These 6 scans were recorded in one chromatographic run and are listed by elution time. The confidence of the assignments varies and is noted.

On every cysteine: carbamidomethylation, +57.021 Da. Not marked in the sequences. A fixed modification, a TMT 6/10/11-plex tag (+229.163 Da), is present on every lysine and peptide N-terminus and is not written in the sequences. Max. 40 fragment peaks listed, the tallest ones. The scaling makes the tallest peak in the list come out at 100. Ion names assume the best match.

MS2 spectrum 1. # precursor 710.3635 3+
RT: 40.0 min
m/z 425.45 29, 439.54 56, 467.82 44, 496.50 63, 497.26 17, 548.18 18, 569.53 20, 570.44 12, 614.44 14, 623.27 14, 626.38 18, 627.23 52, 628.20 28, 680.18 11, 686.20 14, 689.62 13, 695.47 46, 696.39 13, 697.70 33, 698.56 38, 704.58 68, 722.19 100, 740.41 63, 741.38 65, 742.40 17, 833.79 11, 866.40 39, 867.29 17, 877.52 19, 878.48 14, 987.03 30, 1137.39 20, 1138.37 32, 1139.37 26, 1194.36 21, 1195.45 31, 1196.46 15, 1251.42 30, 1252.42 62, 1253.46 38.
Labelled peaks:
- y5, 548.18
- y8, 866.40
- y11, 1137.39
- y11++, 569.53
- y12, 1194.36
- y13, 1251.42
- y13++, 626.38
- b4, 627.23
- b5, 740.41
- b6, 877.52
- b6++, 439.54
- b7++, 467.82
- b8++, 496.50
- b11-NH3++ or b11-H2O++, 623.27
- y14-NH3++ or y14-H2O++, 686.20
- b4 M+1, 628.20
- y8 M+1, 867.29
Top hit: VLGQLHGGPSSCSATGTNR isolated at M+1 [60%]; or other [40%]

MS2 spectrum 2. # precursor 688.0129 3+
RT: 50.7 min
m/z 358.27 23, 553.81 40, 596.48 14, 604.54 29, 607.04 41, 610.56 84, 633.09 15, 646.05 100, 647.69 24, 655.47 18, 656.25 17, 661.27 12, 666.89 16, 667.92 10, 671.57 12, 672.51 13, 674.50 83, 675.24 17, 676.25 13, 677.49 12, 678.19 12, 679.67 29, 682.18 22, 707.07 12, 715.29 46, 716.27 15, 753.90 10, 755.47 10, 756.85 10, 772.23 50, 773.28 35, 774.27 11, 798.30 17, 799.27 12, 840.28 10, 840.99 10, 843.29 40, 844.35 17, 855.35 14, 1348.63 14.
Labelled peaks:
- y7, 715.29
- y7++, 358.27
- y8, 772.23
- y9, 843.29
- y13++, 604.54
- y14++, 633.09
- y18++, 840.28
- b6, 798.30
- b7, 855.35
- b10++, 553.81
- b11++, 610.56
- b12++, 646.05
- b13++, 674.50
- precursor-H2O+++, 682.18
- y7 M+1, 716.27
- y9 M+1, 844.35
Top hit: GPP[Oxidation]GP[Oxidation]MGPPGLAGPP[Oxidation]GESGR [10%]; or GP[Oxidation]P[Oxidation]GPMGPPGLAGPP[Oxidation]GESGR [10%]; or GPP[Oxidation]GPM[Oxidation]GPPGLAGPP[Oxidation]GESGR [10%]; or other [70%]
The doubt is over which residue is modified.

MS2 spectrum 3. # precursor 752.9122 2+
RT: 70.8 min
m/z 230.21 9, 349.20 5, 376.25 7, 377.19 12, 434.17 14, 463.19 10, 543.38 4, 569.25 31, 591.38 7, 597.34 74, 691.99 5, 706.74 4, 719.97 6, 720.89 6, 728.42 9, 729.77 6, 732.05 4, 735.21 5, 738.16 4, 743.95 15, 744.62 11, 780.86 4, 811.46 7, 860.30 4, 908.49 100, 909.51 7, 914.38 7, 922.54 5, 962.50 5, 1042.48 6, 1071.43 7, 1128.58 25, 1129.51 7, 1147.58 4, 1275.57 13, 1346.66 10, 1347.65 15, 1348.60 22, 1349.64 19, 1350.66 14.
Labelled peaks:
- y1, 376.25
- y2, 463.19
- y3, 591.38
- y5, 811.46
- y6, 908.49
- y7, 1071.43
- y8, 1128.58
- b1, 377.19
- b2, 434.17
- b3, 597.34
- b6, 914.38
- b7, 1042.48
- b8, 1129.51
- a1, 349.20
- a3, 569.25
- precursor-H2O++, 743.95
- y6 M+1, 909.51
Top hit: FGYPGYQSK [99%]
Chemical formula: C66[13C]8H107N13[15N]2O18
Order not shown by the fragments: G5-Y6

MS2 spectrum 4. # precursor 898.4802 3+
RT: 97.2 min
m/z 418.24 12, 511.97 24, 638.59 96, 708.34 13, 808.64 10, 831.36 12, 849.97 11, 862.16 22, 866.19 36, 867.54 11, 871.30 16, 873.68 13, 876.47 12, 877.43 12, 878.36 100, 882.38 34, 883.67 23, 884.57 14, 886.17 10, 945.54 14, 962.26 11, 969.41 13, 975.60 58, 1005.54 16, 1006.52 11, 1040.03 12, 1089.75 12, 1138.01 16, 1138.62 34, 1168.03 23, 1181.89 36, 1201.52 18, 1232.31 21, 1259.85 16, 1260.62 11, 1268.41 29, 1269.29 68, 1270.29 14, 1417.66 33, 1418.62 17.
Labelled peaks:
- y9++, 511.97
- y12++, 638.59
- y18++, 945.54
- y21++, 1138.01
- y22++, 1181.89
- b2, 418.24
- b9, 1201.52
- b11, 1417.66
- b20++, 1168.03
- b22++, 1259.85
- y6-NH3, 708.34
- y9-NH3, 1005.54
- b7-H2O, 969.41
- b17-H2O++, 975.60
- y20++ or b19++, 1089.75
- y9-NH3 M+1, 1006.52
- b11 M+1, 1418.62
Top hit: TSPCQSPTISEGPVPSLPIRPSR isolated at M+1 [85%]; or other [15%]
Chemical formula: C113[13C]4H195N32[15N]O37S
Order not shown by the fragments: P3-Q5, S6-I9, S10-E11, G12-V14, P15-R20, P21-S22

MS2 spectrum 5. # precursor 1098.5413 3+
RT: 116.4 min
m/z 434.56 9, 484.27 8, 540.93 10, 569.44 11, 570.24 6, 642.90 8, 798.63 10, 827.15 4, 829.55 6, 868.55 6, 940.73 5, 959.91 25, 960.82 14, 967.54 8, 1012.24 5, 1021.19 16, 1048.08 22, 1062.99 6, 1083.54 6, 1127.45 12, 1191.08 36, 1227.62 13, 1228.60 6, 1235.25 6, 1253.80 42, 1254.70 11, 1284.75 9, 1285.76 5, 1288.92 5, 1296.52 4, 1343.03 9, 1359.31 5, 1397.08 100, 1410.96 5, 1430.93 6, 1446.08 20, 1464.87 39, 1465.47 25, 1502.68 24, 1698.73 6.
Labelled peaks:
- y7, 829.55
- y11, 1227.62
- y15++, 798.63
- y16++, 827.15
- y20++, 1021.19
- y29++, 1430.93
- b2, 434.56
- b9, 1083.54
- b11, 1253.80
- b16, 1698.73
- y20-H2O++, 1012.24
- a8, 940.73
- y11 M+1, 1228.60
- b11 M+1, 1254.70
Top hit: GFP[Oxidation]GPP[Oxidation]GPDGLP[Oxidation]GSMGPP[Oxidation]GTPSVDHGFLVTR [30%]; or other [70%]

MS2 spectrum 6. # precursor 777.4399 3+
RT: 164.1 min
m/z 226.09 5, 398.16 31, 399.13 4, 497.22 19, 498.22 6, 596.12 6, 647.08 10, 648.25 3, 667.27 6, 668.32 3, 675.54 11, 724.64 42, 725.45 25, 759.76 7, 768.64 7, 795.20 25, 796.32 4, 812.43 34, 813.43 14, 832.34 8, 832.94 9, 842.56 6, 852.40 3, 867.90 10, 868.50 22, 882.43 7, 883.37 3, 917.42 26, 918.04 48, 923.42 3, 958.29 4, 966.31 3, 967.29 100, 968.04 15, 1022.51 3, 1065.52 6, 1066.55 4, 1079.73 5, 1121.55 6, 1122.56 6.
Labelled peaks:
- y4, 398.16
- y5, 497.22
- y7, 667.27
- y10, 882.43
- b8, 812.43
- b11, 1065.52
- b12, 1122.56
- b14++, 647.08
- b15++, 675.54
- b16++, 724.64
- b17++, 768.64
- b19++, 832.94
- b20++, 867.90
- b21++, 917.42
- b22++, 967.29
- b24++, 1079.73
- b18-H2O++ or y9, 795.20
- y4 M+1, 399.13
- y5 M+1, 498.22
- y7 M+1, 668.32
- b8 M+1, 813.43
- y10 M+1, 883.37
- b11 M+1, 1066.55
Top hit: AGAGLGGVPGVGGLGVSAGAVVPQPG [90%]
Chemical formula: C100[13C]4H173N28[15N]O31
Order not shown by the fragments: A1-V8, P9-V11, G13-L14, A18-G19, P23-Q24, P25-G26

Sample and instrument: Sample organism: Homo sapiens. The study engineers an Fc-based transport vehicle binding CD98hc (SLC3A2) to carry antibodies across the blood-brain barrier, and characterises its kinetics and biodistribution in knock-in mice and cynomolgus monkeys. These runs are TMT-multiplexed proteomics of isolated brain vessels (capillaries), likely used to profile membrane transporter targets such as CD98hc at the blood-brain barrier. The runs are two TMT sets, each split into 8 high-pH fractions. Brain capillaries lysed in DDM buffer, sonicated, reduced/alkylated, TCA-precipitated, LysC/trypsin digested, TMT 10-plex labelled, pooled, high-pH reversed-phase fractionated into 8 fractions; LC-MS2/MS3 on Orbitrap Fusion. Digestion: trypsin. Fragmentation: CID; instrument: Orbitrap Fusion. Expect fragment mass errors of up to 0.5 m/z.